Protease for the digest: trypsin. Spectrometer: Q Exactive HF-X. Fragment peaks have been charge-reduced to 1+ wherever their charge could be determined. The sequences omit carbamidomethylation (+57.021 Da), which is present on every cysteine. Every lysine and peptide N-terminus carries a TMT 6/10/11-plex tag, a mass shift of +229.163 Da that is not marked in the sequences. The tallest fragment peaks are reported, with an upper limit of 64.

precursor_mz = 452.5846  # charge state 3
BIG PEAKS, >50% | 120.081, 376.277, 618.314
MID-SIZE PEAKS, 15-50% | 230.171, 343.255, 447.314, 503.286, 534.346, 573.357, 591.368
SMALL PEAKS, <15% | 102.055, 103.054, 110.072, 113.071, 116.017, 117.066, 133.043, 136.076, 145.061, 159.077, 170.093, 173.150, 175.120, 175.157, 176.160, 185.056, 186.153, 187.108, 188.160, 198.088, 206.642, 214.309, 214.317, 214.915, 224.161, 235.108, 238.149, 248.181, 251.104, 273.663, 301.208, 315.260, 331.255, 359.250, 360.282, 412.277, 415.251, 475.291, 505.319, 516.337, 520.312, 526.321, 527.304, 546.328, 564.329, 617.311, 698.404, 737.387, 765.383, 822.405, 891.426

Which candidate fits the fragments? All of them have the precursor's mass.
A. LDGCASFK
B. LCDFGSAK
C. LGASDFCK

Answer: B, LCDFGSAK. For the b and y ions, the match counts are 2 for A, 10 for B and 2 for C.

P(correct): 99%
Peak identities: [(376.277, "y1 +K"), (447.314, "y2 +A"), (224.161, "y2++"), (534.346, "y3 +S"), (591.368, "y4 +G"), (343.255, "b1 +L"), (503.286, "b2 +C"), (618.314, "b3 +D"), (765.383, "b4 +F"), (822.405, "b5 +G"), (359.250, "y1-NH3"), (516.337, "y3-H2O"), (573.357, "y4-H2O"), (891.426, "b6-H2O"), (315.260, "a1"), (475.291, "a2"), (737.387, "a4"), (117.066, "int GS-CO"), (145.061, "int GS"), (159.077, "int SA"), (120.081, "imm(F)"), (133.043, "imm(C(cam))"), (230.171, "whole tag")]